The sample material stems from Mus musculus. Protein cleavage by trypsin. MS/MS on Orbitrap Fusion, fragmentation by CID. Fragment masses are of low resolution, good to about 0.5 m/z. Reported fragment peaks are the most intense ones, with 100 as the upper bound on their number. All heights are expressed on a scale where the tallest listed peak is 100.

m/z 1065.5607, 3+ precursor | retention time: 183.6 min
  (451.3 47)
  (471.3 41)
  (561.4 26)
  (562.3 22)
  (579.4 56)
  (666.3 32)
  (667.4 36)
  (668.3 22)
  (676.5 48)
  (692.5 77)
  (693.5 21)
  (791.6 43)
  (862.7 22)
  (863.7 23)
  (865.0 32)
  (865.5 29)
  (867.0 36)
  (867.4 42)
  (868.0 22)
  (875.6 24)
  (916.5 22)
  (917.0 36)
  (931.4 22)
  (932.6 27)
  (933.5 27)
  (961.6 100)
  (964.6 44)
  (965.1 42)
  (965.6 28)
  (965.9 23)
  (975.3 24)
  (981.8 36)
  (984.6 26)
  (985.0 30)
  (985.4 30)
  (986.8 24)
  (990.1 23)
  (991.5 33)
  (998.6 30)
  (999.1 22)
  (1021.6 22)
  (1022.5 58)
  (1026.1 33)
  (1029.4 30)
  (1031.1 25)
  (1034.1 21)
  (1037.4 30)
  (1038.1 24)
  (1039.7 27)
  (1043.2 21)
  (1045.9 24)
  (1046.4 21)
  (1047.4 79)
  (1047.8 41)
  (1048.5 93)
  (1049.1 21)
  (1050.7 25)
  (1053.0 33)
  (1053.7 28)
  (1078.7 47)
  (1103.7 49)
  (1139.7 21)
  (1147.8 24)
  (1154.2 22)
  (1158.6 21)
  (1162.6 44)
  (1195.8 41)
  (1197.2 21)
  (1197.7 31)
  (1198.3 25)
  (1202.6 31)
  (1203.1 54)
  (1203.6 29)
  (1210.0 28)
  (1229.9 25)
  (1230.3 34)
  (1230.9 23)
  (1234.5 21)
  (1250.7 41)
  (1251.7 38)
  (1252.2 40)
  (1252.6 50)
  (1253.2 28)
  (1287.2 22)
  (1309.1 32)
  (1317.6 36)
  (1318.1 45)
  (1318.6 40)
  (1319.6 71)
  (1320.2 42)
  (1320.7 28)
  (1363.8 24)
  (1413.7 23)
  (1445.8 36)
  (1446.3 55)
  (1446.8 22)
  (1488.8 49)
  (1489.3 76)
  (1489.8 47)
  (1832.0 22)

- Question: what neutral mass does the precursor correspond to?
  Take the m/z, subtract 1.00728, multiply what remains by 3, and you get 3193.660 Da.

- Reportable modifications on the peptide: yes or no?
  Yes. To report: an iTRAQ 8-plex tag on the N-terminus and an iTRAQ 8-plex tag on K24.

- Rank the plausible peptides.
  (itraq8)-ASDSPIDLFYGDFVGDISEAVIQK(itraq8), 99%

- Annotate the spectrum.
  451.3 y1
579.4 y2
692.5 y3
791.6 y4
991.5 y6
1078.7 y7
1363.8 y10
875.6 b6
1103.7 b8
1250.7 b9
1413.7 b10
867.0 b13^2
1832.0 b14
916.5 b14^2
1203.1 b20^2
1252.6 b21^2
561.4 y2-H2O
1309.1 y21^2 or b22^2
693.5 y3 isotope
1251.7 b9 isotope